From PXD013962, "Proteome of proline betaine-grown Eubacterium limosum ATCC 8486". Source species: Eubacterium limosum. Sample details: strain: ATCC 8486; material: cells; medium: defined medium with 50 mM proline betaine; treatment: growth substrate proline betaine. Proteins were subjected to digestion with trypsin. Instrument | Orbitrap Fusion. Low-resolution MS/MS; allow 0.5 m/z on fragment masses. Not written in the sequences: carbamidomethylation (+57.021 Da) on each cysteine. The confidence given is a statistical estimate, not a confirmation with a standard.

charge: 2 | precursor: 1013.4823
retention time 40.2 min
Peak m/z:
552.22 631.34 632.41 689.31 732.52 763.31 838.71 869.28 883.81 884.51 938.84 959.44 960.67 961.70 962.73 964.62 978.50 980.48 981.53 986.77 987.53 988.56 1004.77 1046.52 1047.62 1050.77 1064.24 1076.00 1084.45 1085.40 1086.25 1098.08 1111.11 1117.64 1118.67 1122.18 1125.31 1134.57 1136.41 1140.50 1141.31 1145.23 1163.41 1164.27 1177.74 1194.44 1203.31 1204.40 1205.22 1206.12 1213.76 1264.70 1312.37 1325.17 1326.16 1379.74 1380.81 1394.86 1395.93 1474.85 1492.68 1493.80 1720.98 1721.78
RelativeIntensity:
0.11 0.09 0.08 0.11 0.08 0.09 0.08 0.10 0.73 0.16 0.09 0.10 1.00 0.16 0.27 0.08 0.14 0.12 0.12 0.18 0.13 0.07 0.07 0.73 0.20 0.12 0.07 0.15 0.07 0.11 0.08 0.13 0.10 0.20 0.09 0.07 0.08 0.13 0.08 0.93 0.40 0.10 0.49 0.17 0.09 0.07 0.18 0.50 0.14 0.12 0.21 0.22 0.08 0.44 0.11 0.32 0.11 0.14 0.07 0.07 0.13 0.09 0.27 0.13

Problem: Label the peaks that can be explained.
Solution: y4+ = 552.22, y5+ = 689.31, y8+ = 1046.52, y9+ = 1117.64, y10+ = 1264.70, y11+ = 1379.74, y12+ = 1492.68, b9+ = 980.48, b13+ = 1474.85, b15+ = 1720.98, precursor-H2O++ = 1004.77, y8+ isotope = 1047.62, y9+ isotope = 1118.67, y11+ isotope = 1380.81, y12+ isotope = 1493.80

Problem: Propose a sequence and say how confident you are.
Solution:
* FGSELLDFAPFLHMDMR - 0.99